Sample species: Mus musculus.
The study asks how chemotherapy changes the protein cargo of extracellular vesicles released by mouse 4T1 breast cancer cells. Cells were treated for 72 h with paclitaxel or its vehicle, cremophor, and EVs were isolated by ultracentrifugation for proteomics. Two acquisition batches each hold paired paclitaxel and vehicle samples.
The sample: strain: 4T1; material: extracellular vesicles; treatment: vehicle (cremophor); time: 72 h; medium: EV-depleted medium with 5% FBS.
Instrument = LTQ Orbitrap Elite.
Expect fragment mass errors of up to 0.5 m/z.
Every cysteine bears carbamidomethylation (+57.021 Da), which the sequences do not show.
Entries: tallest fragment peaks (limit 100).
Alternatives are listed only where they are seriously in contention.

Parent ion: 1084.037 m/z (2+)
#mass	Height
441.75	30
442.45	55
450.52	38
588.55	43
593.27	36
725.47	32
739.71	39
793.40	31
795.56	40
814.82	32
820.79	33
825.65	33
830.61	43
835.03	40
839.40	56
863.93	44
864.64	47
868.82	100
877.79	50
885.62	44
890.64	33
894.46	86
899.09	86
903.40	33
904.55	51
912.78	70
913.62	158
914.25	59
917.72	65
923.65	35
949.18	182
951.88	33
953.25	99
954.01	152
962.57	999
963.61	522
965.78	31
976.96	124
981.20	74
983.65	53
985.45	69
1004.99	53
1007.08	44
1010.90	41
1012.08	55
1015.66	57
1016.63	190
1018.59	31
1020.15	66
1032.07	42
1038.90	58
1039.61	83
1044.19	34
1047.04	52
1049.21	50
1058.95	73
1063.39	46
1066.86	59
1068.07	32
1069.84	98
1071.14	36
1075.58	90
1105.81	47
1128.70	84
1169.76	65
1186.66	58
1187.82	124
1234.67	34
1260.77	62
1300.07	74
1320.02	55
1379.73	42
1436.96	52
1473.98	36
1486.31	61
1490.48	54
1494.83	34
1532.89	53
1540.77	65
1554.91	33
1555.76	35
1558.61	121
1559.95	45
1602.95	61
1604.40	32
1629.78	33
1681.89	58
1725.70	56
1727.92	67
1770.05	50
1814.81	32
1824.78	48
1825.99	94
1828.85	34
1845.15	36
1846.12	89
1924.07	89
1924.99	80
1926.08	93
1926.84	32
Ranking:
#1 HGKYMACCLLYRGDVVPK	secure
Monoisotopic mass: 2166.0537 Da | Bond coverage: 5 of 17 | Precursor neutral mass: 2166.059 Da | Order taken from the database: H1-Y4, M5-L10, Y11-D14, P17-K18
Annotated peaks:
- y(4)+, 442.45
- y(14)+, 1681.89
- b(10)+, 1234.67
- b(14)+, 1725.70
- b(15)+, 1824.78
- b(16)+, 1924.07
- b(16)++, 962.57
- y(13)-H2O+, 1532.89
- b(11)-H2O+, 1379.73
- b(16)+ 13C, 1924.99